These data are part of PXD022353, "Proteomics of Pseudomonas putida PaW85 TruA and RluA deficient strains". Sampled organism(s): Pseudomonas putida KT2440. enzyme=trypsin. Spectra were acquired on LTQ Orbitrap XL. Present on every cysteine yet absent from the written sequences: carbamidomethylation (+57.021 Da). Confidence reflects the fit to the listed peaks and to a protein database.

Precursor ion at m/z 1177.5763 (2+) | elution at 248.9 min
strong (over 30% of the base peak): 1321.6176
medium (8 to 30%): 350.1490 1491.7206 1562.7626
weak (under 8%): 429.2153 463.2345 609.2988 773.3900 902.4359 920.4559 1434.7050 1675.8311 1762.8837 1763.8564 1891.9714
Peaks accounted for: 350.1490 b2, 429.2153 internal WLE, 463.2345 b3, 609.2988 y5, 902.4359 b8-H2O, 920.4559 b8, 1321.6176 y11, 1434.7050 y12, 1491.7206 y13, 1562.7626 y14, 1675.8311 y15, 1762.8837 y16
Top candidate: YWLESLAGIPCQVEVASEFR
Probability: 0.90
Theoretical neutral mass: 2353.1413 Da | Precursor mass error: -1.4 ppm | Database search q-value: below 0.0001 | Protein: Glutamine--fructose-6-phosphate aminotransferase [isomerizing] (glmS, Q88BX8) | Location: 314-333 | Organism: Pseudomonas putida | Observed mass: 2353.138 Da